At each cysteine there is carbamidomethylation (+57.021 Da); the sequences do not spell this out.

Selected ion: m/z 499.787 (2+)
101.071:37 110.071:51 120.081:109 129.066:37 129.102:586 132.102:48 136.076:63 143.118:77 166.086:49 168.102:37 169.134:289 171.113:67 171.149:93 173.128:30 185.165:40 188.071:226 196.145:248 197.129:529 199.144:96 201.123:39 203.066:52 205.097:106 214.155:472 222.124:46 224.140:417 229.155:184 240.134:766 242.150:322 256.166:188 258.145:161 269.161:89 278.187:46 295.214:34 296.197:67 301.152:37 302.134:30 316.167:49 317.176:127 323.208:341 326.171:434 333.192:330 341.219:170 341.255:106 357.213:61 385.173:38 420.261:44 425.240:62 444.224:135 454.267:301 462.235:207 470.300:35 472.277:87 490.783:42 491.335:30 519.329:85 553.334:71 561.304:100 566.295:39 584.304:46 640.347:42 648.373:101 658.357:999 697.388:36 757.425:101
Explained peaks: 205.097 (y1), 333.192 (y2), 462.235 (y3), 561.304 (y4), 658.357 (y5), 757.425 (y6), 242.150 (b2), 341.219 (b3), 316.167 (y2-17), 444.224 (y3-18), 640.347 (y5-18), 224.140 (b2-18), 323.208 (b3-18), 420.261 (b4-18), 519.329 (b5-18), 648.373 (b6-18), 101.071 (a1), 214.155 (a2), 490.783 (parent-18(2+)), 169.134 (VP-28 internal), 197.129 (VP internal), 240.134 (EK-18 internal), 258.145 (EK internal), 296.197 (VPV internal), 326.171 (PVE internal), 357.213 (VEK internal), 425.240 (VPVE internal), 454.267 (PVEK internal)
Suggested sequence: QLVPVEKW
Estimated confidence: 99%
Other possibilities: none in contention
Modifications: none
Elemental formula: C48H75N11O12
Share of listed intensity explained: 68%
Cleavages seen: 6 of 7
Species: Caenorhabditis elegans

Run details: The biological material was derived from Caenorhabditis elegans. Conditions of this sample: strain: syp-4::ha(ie29); gfp::cosa-1(meIs8); genotype: HA-tagged SYP-4, GFP-tagged COSA-1; material: meiotic nuclei from germline; time: young adult (48 hours after L1); medium: peptone-enriched nematode growth medium with E. coli OP50; treatment: bait: anti-HA antibody (SYP-4::HA); extract: anti-HA immunoprecipitation, in-gel digestion. Proteins were digested with chymotrypsin.